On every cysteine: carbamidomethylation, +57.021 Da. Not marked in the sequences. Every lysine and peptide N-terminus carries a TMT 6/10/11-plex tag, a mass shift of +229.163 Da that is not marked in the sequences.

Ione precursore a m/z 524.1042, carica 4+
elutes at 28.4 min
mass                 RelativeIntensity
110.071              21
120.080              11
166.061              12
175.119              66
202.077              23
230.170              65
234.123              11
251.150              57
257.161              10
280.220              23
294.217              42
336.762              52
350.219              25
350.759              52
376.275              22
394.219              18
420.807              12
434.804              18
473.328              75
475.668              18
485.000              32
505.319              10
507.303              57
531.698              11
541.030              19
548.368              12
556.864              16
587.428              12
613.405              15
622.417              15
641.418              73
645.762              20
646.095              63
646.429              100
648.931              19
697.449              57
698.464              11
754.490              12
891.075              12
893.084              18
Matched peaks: {"y1 +K": 376.28, "y2 +P": 473.33, "y4 +PA": 641.42, "y6^2 +NK": 556.86, "y7^2 +L": 613.41, "y9^2 +PA": 697.45, "b1 +K": 587.43, "b1^2": 294.22, "b2^2 +L": 350.76, "b4^2 +PA": 434.80, "b6^2 +LN": 548.37, "b7^3 +K": 485.00, "b9^3 +PA": 541.03, "tag ion": 230.17}
Peptide matches: {"KLPALNKPAPK": "firm, 99%"}
Precursor mass error: -1.5 ppm
Bond coverage: 8 of 10
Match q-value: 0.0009
Neutral mass: 2092.388 Da
Cleavage: one end was not made by the enzyme

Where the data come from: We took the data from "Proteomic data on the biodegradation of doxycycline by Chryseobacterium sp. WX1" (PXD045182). The sample was prepared from Chryseobacterium sp. P567. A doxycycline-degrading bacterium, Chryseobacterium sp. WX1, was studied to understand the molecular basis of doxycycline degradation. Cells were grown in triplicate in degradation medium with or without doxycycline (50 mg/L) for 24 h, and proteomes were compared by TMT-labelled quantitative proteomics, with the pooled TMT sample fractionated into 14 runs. Experimental condition: strain: WX1; material: cells; time: 24 h; medium: doxycycline degradation medium. Cleaved with trypsin. Spectra from Orbitrap Exploris 480, fragmentation method HCD.